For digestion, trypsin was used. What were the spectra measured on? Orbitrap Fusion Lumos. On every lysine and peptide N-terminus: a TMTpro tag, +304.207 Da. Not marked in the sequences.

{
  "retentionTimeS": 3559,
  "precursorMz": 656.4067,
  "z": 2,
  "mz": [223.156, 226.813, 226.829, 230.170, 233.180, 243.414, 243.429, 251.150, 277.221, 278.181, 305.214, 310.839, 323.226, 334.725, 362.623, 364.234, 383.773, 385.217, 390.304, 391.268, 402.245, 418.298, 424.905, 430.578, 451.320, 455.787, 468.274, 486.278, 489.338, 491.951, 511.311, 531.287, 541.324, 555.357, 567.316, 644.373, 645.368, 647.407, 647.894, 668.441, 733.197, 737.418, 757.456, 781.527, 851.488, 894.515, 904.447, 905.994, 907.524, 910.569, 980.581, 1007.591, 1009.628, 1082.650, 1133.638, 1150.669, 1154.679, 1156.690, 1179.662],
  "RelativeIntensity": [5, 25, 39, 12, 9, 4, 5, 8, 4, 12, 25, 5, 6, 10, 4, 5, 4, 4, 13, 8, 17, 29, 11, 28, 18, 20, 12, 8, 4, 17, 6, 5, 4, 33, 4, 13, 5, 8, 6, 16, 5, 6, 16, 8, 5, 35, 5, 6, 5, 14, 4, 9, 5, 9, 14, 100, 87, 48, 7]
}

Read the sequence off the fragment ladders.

A precursor at m/z 656.4067 with charge 2+ means a neutral mass of 1310.799 Da.

y series, read from the C-terminus, starting from water plus a proton (19.018):
y 402.245: +383.227 = a gap, left open
y 531.287: +129.042 = E
y 644.373: +113.086 = L/I
y 757.456: +113.083 = L/I
y 894.515: +137.059 = H
Gap from the last y ion to MH+: 417.29 = L/I with the terminal +304.21

We read the b series from the N-terminus, starting from a proton (1.007):
b1 418.298: +417.291 = L/I with the terminal +304.21
b2 555.357: +137.059 = H
b3 668.441: +113.084 = L/I
b4 781.527: +113.086 = L/I
b5 910.569: +129.042 = E
b6 1009.628: +99.059 = V
Going from the last b ion to the whole peptide (MH+ minus water): 284.17 = a gap (could be Q + R, in either order)

The steps fix LHLLEV(284.17 Da), where a mass stands for residues that they leave open. L = Leu or Ile.

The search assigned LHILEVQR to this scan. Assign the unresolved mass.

284.17: QR, 284.160 by calculation
The whole peptide comes to 1310.800 Da, against 1310.799 measured.

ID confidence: confident
Identified fragments:
  305.214 tag ion
  364.234 internal HIL
  385.217 y3-NH3
  390.304 a1
  391.268 b4²⁺
  402.245 y3
  418.298 b1
  455.787 b5²⁺
  531.287 y4
  555.357 b2
  644.373 y5
  647.407 precursor-H2O²⁺
  647.894 precursor-NH3²⁺
  668.441 b3
  757.456 y6
  781.527 b4
  894.515 y7
  910.569 b5
  1009.628 b6